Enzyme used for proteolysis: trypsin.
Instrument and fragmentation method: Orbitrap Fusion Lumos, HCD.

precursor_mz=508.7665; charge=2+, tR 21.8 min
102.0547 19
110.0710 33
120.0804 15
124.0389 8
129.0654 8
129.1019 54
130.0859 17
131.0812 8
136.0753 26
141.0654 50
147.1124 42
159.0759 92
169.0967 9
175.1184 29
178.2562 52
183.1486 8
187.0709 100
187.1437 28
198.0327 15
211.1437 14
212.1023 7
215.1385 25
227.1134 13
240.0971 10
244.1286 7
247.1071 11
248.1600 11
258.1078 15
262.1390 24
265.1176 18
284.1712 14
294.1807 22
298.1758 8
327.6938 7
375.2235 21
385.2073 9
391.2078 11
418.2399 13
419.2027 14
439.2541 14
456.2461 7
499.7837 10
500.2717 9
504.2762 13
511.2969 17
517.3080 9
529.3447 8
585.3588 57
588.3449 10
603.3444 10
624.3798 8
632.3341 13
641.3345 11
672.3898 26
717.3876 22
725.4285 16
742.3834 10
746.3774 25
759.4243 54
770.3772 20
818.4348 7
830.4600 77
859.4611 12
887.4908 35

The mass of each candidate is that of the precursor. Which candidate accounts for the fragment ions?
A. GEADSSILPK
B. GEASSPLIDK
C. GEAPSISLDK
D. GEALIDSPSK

GEASSPLIDK (B). The matched b and y ions number 5 for A, 9 for B, 7 for C and 5 for D.

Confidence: 99%
Labelled peaks:
  102.0547 imm. E
  129.1019 y1-H2O
  130.0859 y1-NH3
  147.1124 y1
  159.0759 a2
  183.1486 int(PL-CO)
  187.0709 b2
  211.1437 int(PL)
  240.0971 b3-H2O
  244.1286 y2-H2O
  258.1078 b3
  262.1390 y2
  298.1758 int(SPL)
  327.6938 y6-H2O 2+
  375.2235 y3
  385.2073 int(SSPL)
  439.2541 int(PLID)
  585.3588 y5
  672.3898 y6
  759.4243 y7
  830.4600 y8